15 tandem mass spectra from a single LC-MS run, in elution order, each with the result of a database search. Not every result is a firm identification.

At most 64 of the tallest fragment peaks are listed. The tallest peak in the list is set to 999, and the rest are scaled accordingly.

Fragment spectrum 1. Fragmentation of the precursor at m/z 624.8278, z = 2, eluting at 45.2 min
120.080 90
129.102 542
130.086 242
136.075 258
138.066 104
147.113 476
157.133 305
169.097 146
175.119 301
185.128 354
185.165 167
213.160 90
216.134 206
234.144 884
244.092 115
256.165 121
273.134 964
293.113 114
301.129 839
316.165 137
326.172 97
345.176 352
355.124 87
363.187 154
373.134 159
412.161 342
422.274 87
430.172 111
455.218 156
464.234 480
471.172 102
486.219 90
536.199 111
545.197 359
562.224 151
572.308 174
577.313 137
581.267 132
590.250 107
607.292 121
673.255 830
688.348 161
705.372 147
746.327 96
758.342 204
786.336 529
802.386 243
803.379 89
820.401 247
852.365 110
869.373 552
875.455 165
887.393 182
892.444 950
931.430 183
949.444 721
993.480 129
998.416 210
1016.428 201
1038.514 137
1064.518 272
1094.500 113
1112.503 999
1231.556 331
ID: ALATPDEEFKK
Confidence in the match: 0.99
Mass error: +1.0 ppm
Matched intensity: 20%
Neutral mass: 1247.641 Da
Peak identities: 120.080 imm. F | 129.102 y1-H2O | 130.086 y1-NH3 | 147.113 y1 | 157.133 a2 | 185.128 b2 | 256.165 b3 | 422.274 y3 | 892.444 y7 | 993.480 y8 | 1064.518 y9
Likely interfering peptide: HYEDQLTESK, charge 2, m/z 625.29; its peaks: 234.144 y2 | 301.129 b2 | 363.187 y3 | 430.172 b3 | 464.234 y4 | 545.197 b4 | 577.313 y5 | 673.255 b5 | 705.372 y6 | 786.336 b6 | 820.401 y7 | 949.444 y8 | 1016.428 b8 | 1112.503 y9

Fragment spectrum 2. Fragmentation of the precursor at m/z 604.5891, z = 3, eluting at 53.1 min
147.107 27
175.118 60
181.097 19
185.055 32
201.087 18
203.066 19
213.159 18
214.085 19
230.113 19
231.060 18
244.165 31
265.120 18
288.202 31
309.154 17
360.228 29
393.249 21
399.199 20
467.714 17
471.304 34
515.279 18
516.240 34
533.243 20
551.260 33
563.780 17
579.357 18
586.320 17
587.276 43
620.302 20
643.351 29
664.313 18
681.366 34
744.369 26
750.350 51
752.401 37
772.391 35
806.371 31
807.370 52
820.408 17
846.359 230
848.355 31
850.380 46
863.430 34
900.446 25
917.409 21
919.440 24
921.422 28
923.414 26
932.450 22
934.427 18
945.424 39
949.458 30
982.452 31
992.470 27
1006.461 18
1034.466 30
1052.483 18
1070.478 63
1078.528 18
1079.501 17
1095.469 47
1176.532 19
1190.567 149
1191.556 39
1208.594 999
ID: DDC[+57.0215]EPIHVPGQC[+57.0215]C[+57.0215]PK
Confidence in the match: 0.90
Mass error: +1.0 ppm
Matched intensity: 12%
Protein match: VWFC domain-containing protein (g.25087, A0A1B6FLZ3)
Neutral mass: 1810.745 Da
Peak identities: 203.066 a2 | 231.060 b2 | 244.165 y2 | 533.243 y9-NH3++ | 846.359 y7 | 945.424 y8

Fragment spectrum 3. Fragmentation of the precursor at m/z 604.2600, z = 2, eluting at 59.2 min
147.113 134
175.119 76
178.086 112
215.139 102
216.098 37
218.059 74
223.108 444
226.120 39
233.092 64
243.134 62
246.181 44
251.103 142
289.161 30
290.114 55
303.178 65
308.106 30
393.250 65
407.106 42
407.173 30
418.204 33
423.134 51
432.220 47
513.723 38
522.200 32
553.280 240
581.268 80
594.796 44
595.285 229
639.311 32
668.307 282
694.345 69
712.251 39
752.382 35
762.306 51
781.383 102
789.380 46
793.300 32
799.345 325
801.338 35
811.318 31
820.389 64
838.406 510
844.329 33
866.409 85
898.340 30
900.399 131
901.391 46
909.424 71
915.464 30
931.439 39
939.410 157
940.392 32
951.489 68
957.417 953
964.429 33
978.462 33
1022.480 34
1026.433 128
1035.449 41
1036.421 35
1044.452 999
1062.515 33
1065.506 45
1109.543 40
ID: YSGTMDC[+57.0215]FVK
Confidence in the match: 0.99
Mass error: +0.4 ppm
Matched intensity: 61%
Protein match: Citrate transport protein (g.42918, A0A1B6GPJ7)
Neutral mass: 1206.505 Da
Peak identities: 147.113 y1 | 223.108 a2 | 233.092 b2-H2O | 246.181 y2 | 251.103 b2 | 290.114 b3-H2O | 308.106 int(C[+57.0215]F) | 393.250 y3 | 407.106 int(MDC[+57.0215]) | 407.173 int(C[+57.0215]FV) | 423.134 int(DC[+57.0215]F) | 513.723 y9-H2O++ | 522.200 b5-H2O | 553.280 y4 | 668.307 y5 | 799.345 y6 | 900.399 y7 | 939.410 y8-H2O | 940.392 y8-NH3 | 957.417 y8 | 1026.433 y9-H2O | 1044.452 y9

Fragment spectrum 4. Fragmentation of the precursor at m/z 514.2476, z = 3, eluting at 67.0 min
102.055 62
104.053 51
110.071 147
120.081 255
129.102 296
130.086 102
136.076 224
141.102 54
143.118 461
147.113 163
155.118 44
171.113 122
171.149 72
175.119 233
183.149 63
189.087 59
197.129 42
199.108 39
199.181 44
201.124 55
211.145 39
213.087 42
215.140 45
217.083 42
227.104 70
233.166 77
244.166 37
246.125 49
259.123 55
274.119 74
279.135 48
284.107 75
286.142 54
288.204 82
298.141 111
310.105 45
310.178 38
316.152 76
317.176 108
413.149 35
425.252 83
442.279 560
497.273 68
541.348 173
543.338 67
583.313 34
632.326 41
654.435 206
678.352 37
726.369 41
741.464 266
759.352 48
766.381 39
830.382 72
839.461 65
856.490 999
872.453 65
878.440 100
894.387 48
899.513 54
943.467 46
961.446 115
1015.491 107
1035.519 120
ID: IFSWLATM[+15.9949]HGM[+15.9949]SK
Confidence in the match: 0.55
Neutral mass: 1539.721 Da
Peak identities: 104.053 imm. M | 110.071 imm. H | 120.081 imm. F | 129.102 y1-H2O | 130.086 y1-NH3 | 147.113 y1 | 233.166 a2 | 830.382 y8-CH4SO | 894.387 y8 | 943.467 y9-CH4SO
Likely interfering peptide: AVDSLVPIGR, charge 2, m/z 513.80; its peaks: 171.113 b2 | 175.119 y1 | 286.142 b3 | 442.279 y4 | 541.348 y5 | 741.464 y7 | 856.490 y8

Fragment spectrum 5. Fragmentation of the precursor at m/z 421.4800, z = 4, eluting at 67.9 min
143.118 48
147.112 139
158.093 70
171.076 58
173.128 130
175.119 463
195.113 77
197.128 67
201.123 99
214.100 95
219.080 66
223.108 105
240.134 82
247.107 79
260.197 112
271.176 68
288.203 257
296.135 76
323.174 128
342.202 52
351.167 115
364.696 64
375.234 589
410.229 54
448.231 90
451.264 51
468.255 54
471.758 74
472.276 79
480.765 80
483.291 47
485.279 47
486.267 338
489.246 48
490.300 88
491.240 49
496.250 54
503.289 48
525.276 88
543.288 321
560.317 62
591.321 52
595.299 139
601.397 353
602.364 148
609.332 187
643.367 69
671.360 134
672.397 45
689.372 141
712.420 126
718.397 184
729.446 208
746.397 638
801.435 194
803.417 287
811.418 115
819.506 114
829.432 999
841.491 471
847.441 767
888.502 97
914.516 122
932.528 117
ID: TGHSLLHTLYGQSLR
Confidence in the match: 0.99
Mass error: +0.5 ppm
Matched intensity: 55%
Neutral mass: 1681.891 Da
Peak identities: 158.093 y1-NH3 | 173.128 int(SL-CO) | 175.119 y1 | 201.123 int(SL) | 271.176 y2-NH3 | 288.203 y2 | 296.135 b3 | 364.696 b7-H2O++ | 375.234 y3 | 451.264 int(HSLL) | 468.255 a5 | 471.758 b9-H2O++ | 480.765 b9++ | 485.279 y4-H2O | 486.267 y4-NH3 | 496.250 b5 | 503.289 y4 | 543.288 y5-NH3 | 560.317 y5 | 591.321 b6-H2O | 609.332 b6 | 718.397 a7 | 746.397 b7 | 829.432 b8-H2O | 847.441 b8

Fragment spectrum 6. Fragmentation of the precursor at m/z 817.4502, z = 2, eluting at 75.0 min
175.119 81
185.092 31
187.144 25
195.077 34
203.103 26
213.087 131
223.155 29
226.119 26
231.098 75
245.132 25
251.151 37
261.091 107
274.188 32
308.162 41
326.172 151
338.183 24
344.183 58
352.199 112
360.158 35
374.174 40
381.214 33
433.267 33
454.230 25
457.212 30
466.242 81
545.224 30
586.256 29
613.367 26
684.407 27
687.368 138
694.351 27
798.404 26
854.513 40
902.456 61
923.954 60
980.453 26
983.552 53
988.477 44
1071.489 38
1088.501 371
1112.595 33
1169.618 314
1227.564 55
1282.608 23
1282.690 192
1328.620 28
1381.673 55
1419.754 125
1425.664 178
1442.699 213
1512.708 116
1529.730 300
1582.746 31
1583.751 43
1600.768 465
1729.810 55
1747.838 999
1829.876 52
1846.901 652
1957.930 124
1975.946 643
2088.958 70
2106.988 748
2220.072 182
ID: TIHLGEEGIAPLEVR
Confidence in the match: 0.90
Mass error: +1.4 ppm
Matched intensity: 13%
Protein match: Methanethiol oxidase (g.33639, A0A1B6H0Q8)
Neutral mass: 1632.886 Da
Peak identities: 175.119 y1 | 187.144 a2 | 274.188 y2 | 352.199 b3 | 613.367 y5 | 684.407 y6 | 854.513 y8 | 983.552 y9 | 1112.595 y10 | 1169.618 y11 | 1282.690 y12 | 1419.754 y13
Likely interfering peptide: ETIMEVFASPTRPHC[+57.0215]VEYQR, charge 3, m/z 817.39; its peaks: 231.098 b2 | 344.183 b3 | 466.242 y3 | 694.351 y5 | 1088.501 y8 | 1442.699 y11 | 1529.730 y12 | 1600.768 y13 | 1747.838 y14 | 1846.901 y15 | 1975.946 y16 | 2106.988 y17 | 2220.072 y18

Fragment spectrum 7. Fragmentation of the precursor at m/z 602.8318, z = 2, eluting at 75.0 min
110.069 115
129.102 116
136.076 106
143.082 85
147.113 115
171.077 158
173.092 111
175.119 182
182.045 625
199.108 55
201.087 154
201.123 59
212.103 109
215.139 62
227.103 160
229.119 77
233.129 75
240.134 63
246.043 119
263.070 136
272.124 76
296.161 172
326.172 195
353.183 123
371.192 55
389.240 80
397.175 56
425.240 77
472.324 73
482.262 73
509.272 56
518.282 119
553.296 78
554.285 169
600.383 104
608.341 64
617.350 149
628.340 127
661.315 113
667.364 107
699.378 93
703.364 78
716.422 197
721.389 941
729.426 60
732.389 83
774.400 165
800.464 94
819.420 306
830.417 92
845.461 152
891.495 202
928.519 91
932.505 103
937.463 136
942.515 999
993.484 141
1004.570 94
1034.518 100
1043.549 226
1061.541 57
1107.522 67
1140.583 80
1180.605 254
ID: EALGLPAATSFK
Confidence in the match: 0.99
Mass error: -0.7 ppm
Matched intensity: 24%
Protein match: Bifunctional purine biosynthesis protein ATIC (g.16730, A0A1B6FSD3)
Neutral mass: 1203.649 Da
Peak identities: 129.102 y1-H2O | 147.113 y1 | 173.092 a2 | 201.087 b2 | 240.134 int(PAA) | 296.161 b3-H2O | 353.183 b4-H2O | 371.192 b4 | 482.262 y4 | 553.296 y5 | 721.389 y7 | 891.495 y9 | 1004.570 y10
Likely interfering peptide: QGIDLVHDQAEQAILR, charge 3, m/z 602.66; its peaks: 175.119 y1 | 472.324 y4 | 600.383 y5 | 729.426 y6 | 800.464 y7 | 928.519 y8 | 1043.549 y9 | 1180.605 y10

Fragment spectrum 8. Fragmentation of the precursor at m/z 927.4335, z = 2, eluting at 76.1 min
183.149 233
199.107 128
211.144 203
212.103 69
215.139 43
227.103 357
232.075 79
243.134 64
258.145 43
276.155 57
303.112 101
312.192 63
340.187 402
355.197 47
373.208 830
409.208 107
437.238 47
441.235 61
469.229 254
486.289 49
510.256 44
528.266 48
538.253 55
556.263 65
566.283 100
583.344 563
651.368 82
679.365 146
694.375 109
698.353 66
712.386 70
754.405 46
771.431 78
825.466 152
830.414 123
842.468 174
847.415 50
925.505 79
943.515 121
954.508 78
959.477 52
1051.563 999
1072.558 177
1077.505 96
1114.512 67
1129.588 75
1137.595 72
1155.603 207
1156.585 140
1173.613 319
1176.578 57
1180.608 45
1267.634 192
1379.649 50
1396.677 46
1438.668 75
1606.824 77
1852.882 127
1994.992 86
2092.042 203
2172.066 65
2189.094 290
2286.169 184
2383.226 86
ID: AC[+57.0215]AIDFVTETDQQVEK
Confidence in the match: 0.90
Mass error: +0.6 ppm
Matched intensity: 6%
Protein match: Inositol-1-monophosphatase (g.21518, A0A1B6G0D7)
Neutral mass: 1852.852 Da
Peak identities: 232.075 b2 | 258.145 y2-H2O | 276.155 y2 | 303.112 b3 | 847.415 y7 | 1077.505 y9 | 1176.578 y10 | 1438.668 y12

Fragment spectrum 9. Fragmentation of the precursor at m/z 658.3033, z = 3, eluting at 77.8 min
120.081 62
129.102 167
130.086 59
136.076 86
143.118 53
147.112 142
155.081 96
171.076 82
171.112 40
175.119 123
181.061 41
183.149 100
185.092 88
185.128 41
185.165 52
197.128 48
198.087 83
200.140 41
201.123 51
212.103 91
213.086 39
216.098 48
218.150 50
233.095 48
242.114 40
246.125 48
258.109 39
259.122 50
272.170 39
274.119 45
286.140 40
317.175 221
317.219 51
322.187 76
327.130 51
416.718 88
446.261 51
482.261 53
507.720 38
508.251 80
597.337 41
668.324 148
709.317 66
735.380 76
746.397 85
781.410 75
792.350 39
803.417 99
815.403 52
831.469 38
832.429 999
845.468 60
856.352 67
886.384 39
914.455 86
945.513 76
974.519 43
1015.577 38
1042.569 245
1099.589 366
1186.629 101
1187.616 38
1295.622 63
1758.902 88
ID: LDVHEDM[+15.9949]WQEEVEGLK
Confidence in the match: 0.90
Mass error: -0.2 ppm
Matched intensity: 15%
Protein match: DUF4795 domain-containing protein (g.27943, A0A1B6ENX7)
Neutral mass: 1971.888 Da
Peak identities: 129.102 y1-H2O | 130.086 y1-NH3 | 147.112 y1 | 201.123 a2 | 317.219 y3 | 446.261 y4 | 709.317 b6 | 792.350 b7-CH4SO | 803.417 y7 | 856.352 b7 | 914.455 y8-NH3

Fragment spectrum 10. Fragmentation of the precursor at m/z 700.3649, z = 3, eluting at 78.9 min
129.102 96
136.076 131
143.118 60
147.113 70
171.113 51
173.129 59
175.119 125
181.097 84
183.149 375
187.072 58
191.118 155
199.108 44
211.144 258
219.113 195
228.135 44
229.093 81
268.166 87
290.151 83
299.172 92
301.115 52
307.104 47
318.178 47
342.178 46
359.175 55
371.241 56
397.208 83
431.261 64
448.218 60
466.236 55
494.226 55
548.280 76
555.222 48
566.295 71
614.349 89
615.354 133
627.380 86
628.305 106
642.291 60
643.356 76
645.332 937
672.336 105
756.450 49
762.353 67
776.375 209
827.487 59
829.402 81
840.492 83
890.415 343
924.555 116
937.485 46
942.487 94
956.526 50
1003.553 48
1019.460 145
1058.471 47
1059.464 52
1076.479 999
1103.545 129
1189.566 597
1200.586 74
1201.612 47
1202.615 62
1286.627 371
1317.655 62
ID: NNLILDVDVYEERPGQPK
Confidence in the match: 0.90
Mass error: +1.6 ppm
Matched intensity: 8%
Protein match: Uncharacterized protein (g.39200, A0A1B6FI17)
Neutral mass: 2098.073 Da
Peak identities: 129.102 y1-H2O | 136.076 imm. Y | 147.113 y1 | 229.093 b2 | 342.178 b3 | 1103.545 y9 | 1202.615 y10 | 1317.655 y11

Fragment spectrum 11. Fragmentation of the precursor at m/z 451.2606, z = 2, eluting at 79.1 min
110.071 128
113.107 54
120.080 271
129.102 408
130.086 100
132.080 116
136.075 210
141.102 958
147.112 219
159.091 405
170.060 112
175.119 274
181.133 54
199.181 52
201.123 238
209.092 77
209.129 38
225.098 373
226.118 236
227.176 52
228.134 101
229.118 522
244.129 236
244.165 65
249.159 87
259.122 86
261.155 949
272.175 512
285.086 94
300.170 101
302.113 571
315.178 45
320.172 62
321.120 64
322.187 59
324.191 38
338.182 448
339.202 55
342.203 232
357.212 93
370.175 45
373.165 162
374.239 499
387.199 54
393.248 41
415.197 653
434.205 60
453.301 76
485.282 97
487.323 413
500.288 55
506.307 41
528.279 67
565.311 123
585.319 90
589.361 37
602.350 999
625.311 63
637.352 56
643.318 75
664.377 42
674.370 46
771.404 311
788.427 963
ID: IWDLLNK
Confidence in the match: 0.99
Mass error: -0.3 ppm
Matched intensity: 65%
Protein match: Cilia- and flagella-associated protein 58 central coiled coil domain-containing protein (g.34947, A0A1B6ES40)
Neutral mass: 900.507 Da
Peak identities: 129.102 y1-H2O | 130.086 y1-NH3 | 147.112 y1 | 159.091 imm. W | 199.181 int(LL-CO) | 201.123 int(DL-CO) | 227.176 int(LL) | 228.134 int(LN) | 229.118 int(DL) | 244.129 y2-NH3 | 244.165 y4++ | 261.155 y2 | 272.175 a2 | 300.170 b2 | 302.113 int(WD) | 342.203 int(DLL) | 357.212 y3-NH3 | 374.239 y3 | 387.199 a3 | 415.197 b3 | 487.323 y4 | 500.288 a4 | 528.279 b4 | 585.319 y5-NH3 | 602.350 y5 | 771.404 y6-NH3 | 788.427 y6

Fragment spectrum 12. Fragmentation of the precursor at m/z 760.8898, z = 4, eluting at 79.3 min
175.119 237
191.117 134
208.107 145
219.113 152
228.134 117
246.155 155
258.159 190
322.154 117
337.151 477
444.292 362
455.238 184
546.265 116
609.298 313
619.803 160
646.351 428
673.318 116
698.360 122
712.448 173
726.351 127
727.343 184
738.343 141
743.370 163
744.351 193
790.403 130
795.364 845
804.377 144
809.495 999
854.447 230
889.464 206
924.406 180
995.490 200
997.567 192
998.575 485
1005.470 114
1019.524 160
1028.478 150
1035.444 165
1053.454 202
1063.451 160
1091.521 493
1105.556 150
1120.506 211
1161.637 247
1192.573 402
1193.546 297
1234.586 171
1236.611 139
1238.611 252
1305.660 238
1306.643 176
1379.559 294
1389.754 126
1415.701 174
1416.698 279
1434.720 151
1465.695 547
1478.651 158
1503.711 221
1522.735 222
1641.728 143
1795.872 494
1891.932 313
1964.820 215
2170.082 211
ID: QPQLNYKPFTYNIQLTSDKDSDAVVR
Confidence in the match: 0.90
Mass error: -0.0 ppm
Matched intensity: 29%
Protein match: Hemocyanin C-terminal domain-containing protein (g.40487, A0A1B6GPL6)
Neutral mass: 3039.530 Da
Peak identities: 175.119 y1 | 208.107 b2-H2O | 337.151 b3-NH3 | 444.292 y4 | 546.265 y10++ | 646.351 y6 | 726.351 b6-H2O | 727.343 b6-NH3 | 743.370 y7-H2O | 744.351 y7-NH3 | 854.447 b7-H2O | 889.464 y8 | 1091.521 y10 | 1192.573 y11 | 1305.660 y12 | 1415.701 y13-H2O | 1416.698 y13-NH3

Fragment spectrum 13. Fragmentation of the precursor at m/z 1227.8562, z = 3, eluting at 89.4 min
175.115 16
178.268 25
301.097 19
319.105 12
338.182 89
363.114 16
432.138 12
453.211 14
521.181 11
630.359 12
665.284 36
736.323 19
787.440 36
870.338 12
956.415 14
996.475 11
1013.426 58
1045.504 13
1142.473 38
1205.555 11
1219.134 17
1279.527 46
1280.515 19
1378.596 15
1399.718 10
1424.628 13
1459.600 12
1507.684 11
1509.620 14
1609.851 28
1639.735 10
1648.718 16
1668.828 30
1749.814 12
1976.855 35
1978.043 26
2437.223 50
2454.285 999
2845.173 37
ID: ASC[+57.0215]MAFPAPEC[+57.0215]GPSGNAPLQEMVHEGGYAPDDYR
Confidence in the match: 0.90
Mass error: +1.1 ppm
Matched intensity: 25%
Protein match: Uncharacterized protein (g.11475, A0A1B6G8X8)
Neutral mass: 3680.547 Da
Peak identities: 175.115 y1 | 301.097 b3-H2O | 319.105 b3 | 338.182 y2 | 363.114 int(C[+57.0215]MA) | 432.138 b4-H2O | 453.211 y3 | 521.181 b5 | 665.284 y5 | 736.323 y6 | 956.415 y8 | 1013.426 y9 | 1142.473 y10 | 1279.527 y11 | 1378.596 y12 | 1509.620 y13 | 1976.855 y17

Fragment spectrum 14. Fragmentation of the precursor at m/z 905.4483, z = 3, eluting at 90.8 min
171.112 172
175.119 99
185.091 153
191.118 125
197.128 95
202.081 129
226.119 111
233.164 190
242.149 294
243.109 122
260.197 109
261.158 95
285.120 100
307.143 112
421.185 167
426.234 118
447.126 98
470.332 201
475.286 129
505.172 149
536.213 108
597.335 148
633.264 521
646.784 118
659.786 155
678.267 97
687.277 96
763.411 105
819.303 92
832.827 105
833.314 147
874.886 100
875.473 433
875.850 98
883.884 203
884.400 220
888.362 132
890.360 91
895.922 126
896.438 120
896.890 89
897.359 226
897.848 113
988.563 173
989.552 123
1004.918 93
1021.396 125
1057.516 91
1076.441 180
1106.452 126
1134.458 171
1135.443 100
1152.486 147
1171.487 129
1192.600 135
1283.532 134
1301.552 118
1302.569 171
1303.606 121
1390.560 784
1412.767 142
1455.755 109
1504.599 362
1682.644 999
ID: GLQVVEHC[+57.0215]C[+57.0215]SMPSLQLGETLSGIAK
Confidence in the match: 0.90
Mass error: -0.2 ppm
Matched intensity: 14%
Protein match: Probable methylmalonate-semialdehyde/malonate-semialdehyde dehydrogenase [acylating], mitochondrial (g.40627, A0A1B6FTY0)
Neutral mass: 2713.323 Da
Peak identities: 171.112 b2 | 475.286 y5 | 763.411 b7 | 875.473 y9 | 896.438 y17++ | 988.563 y10 | 1152.486 b10-H2O | 1283.532 b11-H2O | 1301.552 b11

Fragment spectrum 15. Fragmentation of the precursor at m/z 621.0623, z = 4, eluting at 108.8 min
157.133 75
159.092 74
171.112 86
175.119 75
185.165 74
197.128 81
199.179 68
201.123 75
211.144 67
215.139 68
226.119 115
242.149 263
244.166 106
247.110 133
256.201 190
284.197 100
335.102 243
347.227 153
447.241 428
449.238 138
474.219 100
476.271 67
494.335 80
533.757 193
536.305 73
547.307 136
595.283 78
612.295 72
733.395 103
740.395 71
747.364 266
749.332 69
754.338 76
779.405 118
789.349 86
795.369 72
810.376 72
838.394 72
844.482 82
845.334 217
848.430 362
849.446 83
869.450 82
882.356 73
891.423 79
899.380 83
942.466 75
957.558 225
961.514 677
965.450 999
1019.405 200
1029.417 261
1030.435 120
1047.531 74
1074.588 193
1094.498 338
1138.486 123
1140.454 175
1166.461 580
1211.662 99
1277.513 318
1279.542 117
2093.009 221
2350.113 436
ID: LQFGSDHENIEHILDSVAESLK
Confidence in the match: 0.90
Mass error: +0.7 ppm
Matched intensity: 28%
Protein match: glutamate dehydrogenase [NAD(P)(+)] (g.3132, A0A1B6F5T7)
Neutral mass: 2480.220 Da
Peak identities: 242.149 b2 | 347.227 y3 | 476.271 y4 | 547.307 y5 | 733.395 y7 | 747.364 y20+++ | 848.430 y8 | 961.514 y9 | 1074.588 y10 | 1211.662 y11 | 2093.009 y19 | 2350.113 y21-H2O

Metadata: Recorded for this sample: organism: Cuerna striata; material: spermatostyles (pooled from several males); extract: SDS-PAGE gel slice, in-gel tryptic digest; fraction: gel slice 3. Peptides were generated by digestion with trypsin. Acquired on Orbitrap Fusion Lumos.